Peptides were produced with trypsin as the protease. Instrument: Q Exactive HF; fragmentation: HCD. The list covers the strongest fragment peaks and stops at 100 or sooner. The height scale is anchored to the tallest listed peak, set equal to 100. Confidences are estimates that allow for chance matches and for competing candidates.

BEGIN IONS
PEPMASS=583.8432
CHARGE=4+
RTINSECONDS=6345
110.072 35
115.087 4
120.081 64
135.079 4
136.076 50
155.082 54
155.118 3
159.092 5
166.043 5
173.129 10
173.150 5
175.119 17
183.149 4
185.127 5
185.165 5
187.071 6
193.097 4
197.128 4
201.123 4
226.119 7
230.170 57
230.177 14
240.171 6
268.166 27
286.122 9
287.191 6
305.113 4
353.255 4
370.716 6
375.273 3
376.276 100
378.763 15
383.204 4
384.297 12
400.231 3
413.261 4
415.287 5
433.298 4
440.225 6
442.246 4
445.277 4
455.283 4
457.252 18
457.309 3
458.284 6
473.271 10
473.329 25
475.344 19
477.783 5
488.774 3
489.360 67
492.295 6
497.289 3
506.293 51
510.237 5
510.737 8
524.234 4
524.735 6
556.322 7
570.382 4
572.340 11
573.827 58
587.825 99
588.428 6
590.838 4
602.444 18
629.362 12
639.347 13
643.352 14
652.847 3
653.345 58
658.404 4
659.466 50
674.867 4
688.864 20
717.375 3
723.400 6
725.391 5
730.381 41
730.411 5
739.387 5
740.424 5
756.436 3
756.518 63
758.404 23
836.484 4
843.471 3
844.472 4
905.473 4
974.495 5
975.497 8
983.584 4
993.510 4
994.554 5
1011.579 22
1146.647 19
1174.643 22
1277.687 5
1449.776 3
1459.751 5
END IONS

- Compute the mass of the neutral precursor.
  Take the m/z, subtract 1.00728, multiply what remains by 4, and you get 2331.344 Da.

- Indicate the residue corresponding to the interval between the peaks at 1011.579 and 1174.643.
  The interval measures 163.064 and matches tyrosine (Y), residue mass 163.063.

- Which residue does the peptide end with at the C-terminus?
  Lysine, K.

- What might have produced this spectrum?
  * (+229.16)-ARPGEITGYMATVPGLLK(+229.16) (very high)

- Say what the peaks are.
  y1 376.28
b9^2+ 587.83
y2 489.36
y5 756.52
b10^2+ 653.35
tag ion 230.17
int PG 155.08
b8^2+ 506.29
y4 659.47
Imm-Y 136.08
b12-H2O^2+ 730.38
int PGL 268.17
b9 1174.64
b8 1011.58
b11^2+ 688.86
a9 1146.65
y3 602.44
y5^2+ 378.76
int TV-CO 173.13
int RPGE 440.23
int GE 187.07
b5-NH3 723.40
b5^2+ 370.72
b5 740.42
b12^2+ 739.39
b8-NH3 994.55
b7^2+ 477.78
b12-H2O 1459.75
a8 983.58
int TV 201.12
int VP 197.13
b6-NH3 836.48
b2 457.31
b8-H2O^2+ 497.29

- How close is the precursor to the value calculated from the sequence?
  Compared with the calculated m/z (583.8420), the error amounts to +2.0 ppm.

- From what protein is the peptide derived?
  Myeloid-associated differentiation marker (MYADM, Q96S97), residues 160 to 177.

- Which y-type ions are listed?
  y1, y2, y3, y4 and y5.

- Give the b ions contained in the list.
  b2, b5, b7, b8, b9, b10, b11 and b12.